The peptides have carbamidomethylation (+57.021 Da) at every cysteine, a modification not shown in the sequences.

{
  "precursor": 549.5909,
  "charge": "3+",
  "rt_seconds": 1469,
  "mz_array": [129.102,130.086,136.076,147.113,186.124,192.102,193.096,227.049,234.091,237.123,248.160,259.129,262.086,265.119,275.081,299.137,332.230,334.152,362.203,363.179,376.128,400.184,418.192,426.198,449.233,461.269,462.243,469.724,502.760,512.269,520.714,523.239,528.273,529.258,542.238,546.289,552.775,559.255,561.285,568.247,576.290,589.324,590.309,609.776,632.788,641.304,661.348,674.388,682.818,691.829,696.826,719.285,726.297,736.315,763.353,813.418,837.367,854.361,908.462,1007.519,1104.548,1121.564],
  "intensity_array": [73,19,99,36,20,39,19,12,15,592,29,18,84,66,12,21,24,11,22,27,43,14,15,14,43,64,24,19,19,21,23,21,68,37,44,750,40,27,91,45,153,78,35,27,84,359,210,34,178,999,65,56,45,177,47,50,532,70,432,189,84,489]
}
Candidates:
1. TYTCNVD(-h2o)HKPSNTK [0.85]
Molecular formula: C69H107N21O24S | Monoisotopic mass: 1645.7519 Da | Precursor error: -0.6 ppm | Matched intensity: 72% | Cleavages seen: 11 of 13 | Measured neutral mass: 1645.751 Da | Residues whose order the peaks leave open: T1-Y2, D7-H8
Fragment matches:
| m/z | ion |
|---|---|
| 147.11 | y1 |
| 248.16 | y2 |
| 362.20 | y3 |
| 449.23 | y4 |
| 546.29 | y5 |
| 674.39 | y6 |
| 908.46 | y8 |
| 1007.52 | y9 |
| 1121.56 | y10 |
| 561.29 | y10^2+ |
| 641.30 | y11^2+ |
| 691.83 | y12^2+ |
| 265.12 | b2 |
| 129.10 | y1-H2O |
| 130.09 | y1-NH3 |
| 528.27 | y5-H2O |
| 529.26 | y5-NH3 |
| 1104.55 | y10-NH3 |
| 552.78 | y10-NH3^2+ |
| 632.79 | y11-NH3^2+ |
| 682.82 | y12-H2O^2+ |
| 542.24 | b9-H2O^2+ |
| 237.12 | a2 |
| 234.09 | internal TC-CO |
| 262.09 | internal TC |
| 275.08 | internal CN |
| 299.14 | internal PSN |
| 334.15 | internal VD(-h2o)H |
| 363.18 | internal D(-h2o)HK |
| 376.13 | internal TCN |
| 400.18 | internal PSNT |
| 462.24 | internal VD(-h2o)HK |
| 136.08 | Imm-Y |

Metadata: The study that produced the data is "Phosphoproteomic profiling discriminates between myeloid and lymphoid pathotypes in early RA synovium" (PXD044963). The sample was prepared from Homo sapiens. Experimental condition: material: synovial tissue biopsy; clinical group: rheumatoid arthritis, myeloid pathotype; treatment: none (treatment-naive); extract: total proteome. Proteins were subjected to digestion with trypsin. Instrument for these spectra: Q Exactive.